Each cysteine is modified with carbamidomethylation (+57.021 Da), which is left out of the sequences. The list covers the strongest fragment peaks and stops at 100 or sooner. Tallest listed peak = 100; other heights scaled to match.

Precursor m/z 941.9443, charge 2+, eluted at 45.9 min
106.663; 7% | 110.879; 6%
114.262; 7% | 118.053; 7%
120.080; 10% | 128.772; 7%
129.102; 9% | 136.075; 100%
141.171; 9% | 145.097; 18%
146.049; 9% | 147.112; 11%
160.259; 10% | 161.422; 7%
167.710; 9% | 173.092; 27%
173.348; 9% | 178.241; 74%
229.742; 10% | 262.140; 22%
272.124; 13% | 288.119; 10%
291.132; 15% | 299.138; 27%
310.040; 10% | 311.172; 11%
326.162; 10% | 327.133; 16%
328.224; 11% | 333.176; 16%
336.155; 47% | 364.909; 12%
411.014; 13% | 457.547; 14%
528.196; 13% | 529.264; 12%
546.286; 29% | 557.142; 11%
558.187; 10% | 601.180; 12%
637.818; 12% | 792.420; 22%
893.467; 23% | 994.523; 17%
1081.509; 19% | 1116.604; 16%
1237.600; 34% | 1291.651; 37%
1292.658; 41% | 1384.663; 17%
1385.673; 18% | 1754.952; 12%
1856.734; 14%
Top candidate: TAYYFDQTTFVNVADK
ID confidence: confident, 99%
Alternatives: -
Elemental formula: C87H123N19O28
Calculated monoisotopic mass: 1881.8785 Da
Error: -2.4 ppm
Intensity explained: 50%
Bonds covered: 11 of 15
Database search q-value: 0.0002
From protein: GLPGLI family protein (CTI18_11985, A0A2G8I7Y4)
Annotated peaks:
136.075,imm Y
336.155,b3
1237.600,y11
546.286,y5
173.092,b2
299.138,internal-YY-CO
893.467,y8
262.140,y2
792.420,y7
1385.673,y12 isotope
145.097,a2
994.523,y9
1384.663,y12
333.176,y3
327.133,internal-YY
529.264,y5-NH3
147.112,y1
120.080,imm F
129.102,y1-H2O

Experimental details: The origin of the sample is Prevotella intermedia ATCC 25611 = DSM 20706. Conditions of this sample: strain: ATCC 25611; medium: brain-heart infusion and tryptic soy broth with hemin, vitamin K and cysteine; time: 24 h growth. Proteolysis: trypsin. Acquisition details: instrument Orbitrap Fusion Lumos, fragmentation HCD.